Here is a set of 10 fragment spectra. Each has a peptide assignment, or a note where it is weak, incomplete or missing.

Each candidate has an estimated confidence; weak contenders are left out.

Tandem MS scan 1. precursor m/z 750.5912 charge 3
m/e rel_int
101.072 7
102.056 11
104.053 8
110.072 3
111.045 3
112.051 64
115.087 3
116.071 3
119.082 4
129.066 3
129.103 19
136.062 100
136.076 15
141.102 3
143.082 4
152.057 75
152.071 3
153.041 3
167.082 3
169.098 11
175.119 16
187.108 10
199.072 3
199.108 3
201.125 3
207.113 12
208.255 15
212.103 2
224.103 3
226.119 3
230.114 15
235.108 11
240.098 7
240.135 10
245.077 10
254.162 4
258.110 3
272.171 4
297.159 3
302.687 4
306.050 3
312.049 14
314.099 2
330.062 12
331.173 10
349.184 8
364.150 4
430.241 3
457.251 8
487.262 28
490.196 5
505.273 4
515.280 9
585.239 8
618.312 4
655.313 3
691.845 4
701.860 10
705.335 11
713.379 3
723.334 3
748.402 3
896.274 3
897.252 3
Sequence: YAEQQGS(ph)DDEDESMGVSS(ph)R
Certainty: 0.45
Other candidates: YAEQQGS(ph)DDEDESMGVS(ph)SR (confidence 0.35)
The doubt is over which residue is modified.
Measured neutral mass: 2248.752 Da
Marked peaks, assuming the first: {"y1+": 175.119, "y5+": 585.239, "b2+": 235.108, "b3+": 364.150, "y3-H3PO4+": 331.173, "y4-H3PO4+": 430.241, "y5-H3PO4+": 487.262, "y6-H3PO4+": 618.312, "y7-H3PO4+": 705.335, "a2+": 207.113, "immonium Q": 101.072, "immonium E": 102.056, "immonium M": 104.053, "immonium Y": 136.076}

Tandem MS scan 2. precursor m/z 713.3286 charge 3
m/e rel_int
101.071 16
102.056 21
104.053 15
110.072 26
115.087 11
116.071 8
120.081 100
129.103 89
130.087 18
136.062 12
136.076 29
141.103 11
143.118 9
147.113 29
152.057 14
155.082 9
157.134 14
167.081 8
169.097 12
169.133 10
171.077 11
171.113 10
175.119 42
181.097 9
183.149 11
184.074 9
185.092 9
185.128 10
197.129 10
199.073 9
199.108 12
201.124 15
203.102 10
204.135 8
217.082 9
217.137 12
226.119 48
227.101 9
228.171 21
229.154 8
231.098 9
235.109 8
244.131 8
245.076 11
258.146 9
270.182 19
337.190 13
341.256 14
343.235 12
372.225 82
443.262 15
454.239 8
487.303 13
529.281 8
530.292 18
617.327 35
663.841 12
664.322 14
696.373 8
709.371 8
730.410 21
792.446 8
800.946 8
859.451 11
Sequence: LAQS(ph)FTSTDFTELSSAPQK
Certainty: 0.40
Other candidates: LAQSFTS(ph)TDFTELSSAPQK (confidence 0.15); LAQSFTSTDFT(ph)ELSSAPQK (confidence 0.15); LAQSFT(ph)STDFTELSSAPQK (confidence 0.10)
The doubt is over which residue is modified.
Measured neutral mass: 2136.964 Da
Marked peaks, assuming the first: {"y1+": 147.113, "y3+": 372.225, "y4+": 443.262, "y5+": 530.292, "y6+": 617.327, "y7+": 730.410, "y8+": 859.451, "b2+": 185.128, "y1-H2O+": 129.103, "y1-NH3+": 130.087, "y2-NH3+": 258.146, "b5-H3PO4+": 529.281, "a2+": 157.134, "immonium Q": 101.071, "immonium E": 102.056, "immonium F": 120.081}

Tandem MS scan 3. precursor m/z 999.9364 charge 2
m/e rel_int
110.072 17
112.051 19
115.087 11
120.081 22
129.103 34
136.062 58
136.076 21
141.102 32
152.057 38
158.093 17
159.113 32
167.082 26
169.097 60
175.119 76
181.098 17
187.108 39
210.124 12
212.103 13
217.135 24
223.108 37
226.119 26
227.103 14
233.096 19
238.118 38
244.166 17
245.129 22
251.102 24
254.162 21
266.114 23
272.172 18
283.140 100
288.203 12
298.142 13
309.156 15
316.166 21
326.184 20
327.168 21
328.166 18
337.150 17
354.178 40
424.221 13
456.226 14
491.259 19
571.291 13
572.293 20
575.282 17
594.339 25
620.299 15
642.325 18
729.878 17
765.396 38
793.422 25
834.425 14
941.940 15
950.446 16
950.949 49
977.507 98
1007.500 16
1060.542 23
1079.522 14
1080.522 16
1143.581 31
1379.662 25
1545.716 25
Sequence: S(ph)VGTPFATT(ph)PSPTYSVAR
Certainty: 0.55
Other candidates: SVGT(ph)PFATT(ph)PSPTYSVAR (confidence 0.35)
The doubt is over which residue is modified.
Measured neutral mass: 1997.858 Da
Marked peaks, assuming the first: {"y1+": 175.119, "y7+": 793.422, "y9+": 977.507, "y1-NH3+": 158.093, "y10-H3PO4+": 1060.542, "b2-H3PO4+": 169.097, "b3-H3PO4+": 226.119, "b4-H3PO4+": 327.168, "b5-H3PO4+": 424.221, "b6-H3PO4+": 571.291, "b7-H3PO4+": 642.325, "p-H3PO4++": 950.949, "int(PFA)": 316.166, "immonium F": 120.081, "immonium Y": 136.076}

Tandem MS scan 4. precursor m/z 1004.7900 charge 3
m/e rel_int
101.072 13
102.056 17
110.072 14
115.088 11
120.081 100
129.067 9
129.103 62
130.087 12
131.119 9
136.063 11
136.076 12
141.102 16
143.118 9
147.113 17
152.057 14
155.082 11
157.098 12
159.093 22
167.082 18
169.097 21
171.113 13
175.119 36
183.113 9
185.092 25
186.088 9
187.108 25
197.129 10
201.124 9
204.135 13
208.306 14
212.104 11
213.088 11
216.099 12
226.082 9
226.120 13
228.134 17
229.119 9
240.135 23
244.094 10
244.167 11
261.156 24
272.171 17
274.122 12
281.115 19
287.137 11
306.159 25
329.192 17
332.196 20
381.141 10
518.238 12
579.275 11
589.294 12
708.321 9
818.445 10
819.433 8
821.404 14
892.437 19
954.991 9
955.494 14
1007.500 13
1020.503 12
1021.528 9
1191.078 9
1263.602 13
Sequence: GAGLGVQNYPGT(ph)PSEQIGWQAIEESTSR
Certainty: 0.40
Other candidates: GAGLGVQNY(ph)PGTPSEQIGWQAIEESTSR (confidence 0.35); GAGLGVQNYPGTPS(ph)EQIGWQAIEESTSR (confidence 0.15)
The doubt is over which residue is modified.
Measured neutral mass: 3011.348 Da
Marked peaks, assuming the first: {"y1+": 175.119, "y5+": 579.275, "y6+": 708.321, "y7+": 821.404, "y8+": 892.437, "y9+": 1020.503, "y11+": 1263.602, "b2+": 129.067, "b3+": 186.088, "a2+": 101.072, "immonium E": 102.056, "immonium Y": 136.076, "immonium W": 159.093}

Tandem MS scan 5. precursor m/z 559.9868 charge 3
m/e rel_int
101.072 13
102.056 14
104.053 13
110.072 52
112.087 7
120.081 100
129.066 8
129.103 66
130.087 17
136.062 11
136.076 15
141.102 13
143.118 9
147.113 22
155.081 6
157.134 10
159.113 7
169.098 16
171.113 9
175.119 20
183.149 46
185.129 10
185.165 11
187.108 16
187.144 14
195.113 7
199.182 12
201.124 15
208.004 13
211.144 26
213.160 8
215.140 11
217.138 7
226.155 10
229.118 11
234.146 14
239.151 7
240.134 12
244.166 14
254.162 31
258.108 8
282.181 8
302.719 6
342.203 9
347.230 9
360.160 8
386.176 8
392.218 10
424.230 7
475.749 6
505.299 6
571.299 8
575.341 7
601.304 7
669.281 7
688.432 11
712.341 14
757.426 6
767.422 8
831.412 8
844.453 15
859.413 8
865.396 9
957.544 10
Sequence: KIVDYLAEAGLISGTK
Certainty: 0.60
Measured neutral mass: 1676.939 Da
Marked peaks: {"y1+": 147.113, "y4+": 392.218, "y5+": 505.299, "y1-H2O+": 129.103, "y1-NH3+": 130.087, "b15-H2O++": 757.426, "immonium E": 102.056, "immonium Y": 136.076}

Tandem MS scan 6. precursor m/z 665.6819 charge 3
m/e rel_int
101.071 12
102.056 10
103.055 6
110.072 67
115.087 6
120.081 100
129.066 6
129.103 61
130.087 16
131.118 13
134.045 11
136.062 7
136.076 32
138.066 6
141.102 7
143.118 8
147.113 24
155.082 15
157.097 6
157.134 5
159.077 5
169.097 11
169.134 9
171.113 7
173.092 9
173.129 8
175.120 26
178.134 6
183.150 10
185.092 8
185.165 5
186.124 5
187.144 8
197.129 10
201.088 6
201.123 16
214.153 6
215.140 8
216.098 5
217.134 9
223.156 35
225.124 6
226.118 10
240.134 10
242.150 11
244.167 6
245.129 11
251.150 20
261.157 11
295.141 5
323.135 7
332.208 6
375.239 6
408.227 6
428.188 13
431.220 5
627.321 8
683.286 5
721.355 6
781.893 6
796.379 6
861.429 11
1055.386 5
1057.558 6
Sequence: LSGGKVDLTIGSALDC(cam)FGGK
Certainty: 0.90
Backbone bonds with an ion: 6 of 19; Measured neutral mass: 1994.024 Da
Marked peaks: {"y1+": 147.113, "y3+": 261.157, "y4+": 408.227, "y6+": 683.286, "y7+": 796.379, "b2+": 201.123, "y1-H2O+": 129.103, "y1-NH3+": 130.087, "y2-H2O+": 186.124, "b3-H2O+": 240.134, "a2+": 173.129, "int(GSA)": 216.098, "immonium F": 120.081}

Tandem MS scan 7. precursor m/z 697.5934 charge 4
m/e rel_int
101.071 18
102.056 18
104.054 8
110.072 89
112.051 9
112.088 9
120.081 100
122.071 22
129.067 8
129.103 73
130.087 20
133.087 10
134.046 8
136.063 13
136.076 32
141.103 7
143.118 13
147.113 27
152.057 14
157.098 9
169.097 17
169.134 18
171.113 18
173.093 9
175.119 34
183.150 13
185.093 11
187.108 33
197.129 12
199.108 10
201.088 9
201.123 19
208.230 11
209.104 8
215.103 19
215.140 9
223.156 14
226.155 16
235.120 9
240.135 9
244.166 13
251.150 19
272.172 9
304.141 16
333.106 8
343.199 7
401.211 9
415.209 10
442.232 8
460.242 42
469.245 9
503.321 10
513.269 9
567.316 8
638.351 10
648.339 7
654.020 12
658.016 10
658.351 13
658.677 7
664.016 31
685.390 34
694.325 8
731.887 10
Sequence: S(ph)PHLAAQNGHPVPTSSAEQLPKPSEK
Certainty: 0.50
Measured neutral mass: 2786.344 Da
Marked peaks: {"y1+": 147.113, "y4+": 460.242, "y6+": 685.390, "y6++": 343.199, "y1-H2O+": 129.103, "y1-NH3+": 130.087, "y3-H2O++": 173.093, "y4-H2O+": 442.232, "b3-H3PO4+": 304.141, "b8-H3PO4++": 401.211, "immonium Q": 101.071, "immonium E": 102.056, "immonium H": 110.072}

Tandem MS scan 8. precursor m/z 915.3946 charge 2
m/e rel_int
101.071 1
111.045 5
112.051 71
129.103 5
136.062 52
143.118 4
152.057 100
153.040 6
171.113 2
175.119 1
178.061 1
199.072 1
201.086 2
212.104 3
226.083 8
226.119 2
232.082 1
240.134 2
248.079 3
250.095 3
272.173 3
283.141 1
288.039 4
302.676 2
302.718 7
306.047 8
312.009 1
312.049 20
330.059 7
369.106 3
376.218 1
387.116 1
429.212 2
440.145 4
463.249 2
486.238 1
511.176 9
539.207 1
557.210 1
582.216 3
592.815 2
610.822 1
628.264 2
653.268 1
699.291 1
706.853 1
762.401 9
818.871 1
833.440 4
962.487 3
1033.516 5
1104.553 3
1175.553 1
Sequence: AVS(ph)SDDAAAEAPTTSSAAK
Certainty: 0.55
Other candidates: AVSS(ph)DDAAAEAPTTSSAAK (confidence 0.35)
The doubt is over which residue is modified.
Measured neutral mass: 1828.775 Da
Marked peaks, assuming the first: {"y4+": 376.218, "y5+": 463.249, "y8+": 762.401, "y9+": 833.440, "y10+": 962.487, "y11+": 1033.516, "y12+": 1104.553, "b2+": 171.113, "y1-H2O+": 129.103, "b3-H3PO4+": 240.134, "b7-H3PO4+": 628.264, "b8-H3PO4+": 699.291, "a2+": 143.118}

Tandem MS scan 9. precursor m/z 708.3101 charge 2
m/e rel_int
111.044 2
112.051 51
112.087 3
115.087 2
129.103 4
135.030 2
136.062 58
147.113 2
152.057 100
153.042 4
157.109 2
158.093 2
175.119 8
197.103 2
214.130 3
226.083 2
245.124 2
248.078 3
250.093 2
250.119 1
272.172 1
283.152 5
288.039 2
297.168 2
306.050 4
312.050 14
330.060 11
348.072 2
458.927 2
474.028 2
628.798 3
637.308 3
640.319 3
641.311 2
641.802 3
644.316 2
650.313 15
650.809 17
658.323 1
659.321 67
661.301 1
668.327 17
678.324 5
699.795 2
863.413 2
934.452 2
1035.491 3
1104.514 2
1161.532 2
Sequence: RGS(ph)TAGQPTSMSR
Certainty: 0.98
Backbone bonds with an ion: 5 of 12; Measured neutral mass: 1414.606 Da
Marked peaks: {"y1+": 175.119, "y6+": 678.324, "y8+": 863.413, "y10+": 1035.491, "b2+": 214.130, "y1-H2O+": 157.109, "y1-NH3+": 158.093, "y2-NH3+": 245.124, "y6-NH3+": 661.301, "y11-H3PO4+": 1104.514, "y12-H3PO4+": 1161.532, "b2-NH3+": 197.103, "b3-H3PO4+": 283.152, "b7-H3PO4+": 640.319, "p-H3PO4++": 659.321, "p-NH3++": 699.795, "immonium R-NH3": 112.087}

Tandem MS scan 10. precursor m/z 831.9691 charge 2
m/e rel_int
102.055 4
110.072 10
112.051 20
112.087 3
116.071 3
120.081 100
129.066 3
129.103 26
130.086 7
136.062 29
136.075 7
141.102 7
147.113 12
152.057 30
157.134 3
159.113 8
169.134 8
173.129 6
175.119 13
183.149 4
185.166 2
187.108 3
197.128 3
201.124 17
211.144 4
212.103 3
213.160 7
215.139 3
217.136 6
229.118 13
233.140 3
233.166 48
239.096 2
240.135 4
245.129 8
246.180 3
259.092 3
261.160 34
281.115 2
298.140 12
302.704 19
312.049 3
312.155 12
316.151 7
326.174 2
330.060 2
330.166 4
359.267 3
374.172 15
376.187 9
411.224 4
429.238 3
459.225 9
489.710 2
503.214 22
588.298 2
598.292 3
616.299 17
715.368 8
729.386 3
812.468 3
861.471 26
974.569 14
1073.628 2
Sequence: IFIDTVLPFEEIVK
Certainty: 0.99
Backbone bonds with an ion: 7 of 13; Measured neutral mass: 1661.924 Da
Marked peaks: {"y1+": 147.113, "y2+": 246.180, "y3+": 359.267, "y7+": 861.471, "y8+": 974.569, "y9+": 1073.628, "b2+": 261.160, "y1-H2O+": 129.103, "y1-NH3+": 130.086, "a2+": 233.166, "int(DTV-H2O)": 298.140, "int(IDT-H2O)": 312.155, "int(DTV)": 316.151, "int(IDT)": 330.166, "int(PFE)": 374.172, "int(FID)": 376.187, "int(IDTV)": 429.238, "int(PFEE)": 503.214, "int(PFEEI)": 616.299, "int(PFEEIV)": 715.368, "immonium E": 102.055, "immonium F": 120.081}

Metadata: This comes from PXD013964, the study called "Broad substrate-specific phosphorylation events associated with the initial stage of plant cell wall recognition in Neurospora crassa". The sample comes from Neurospora crassa. Peptides were generated by digestion with trypsin. Instrument of acquisition: Q Exactive.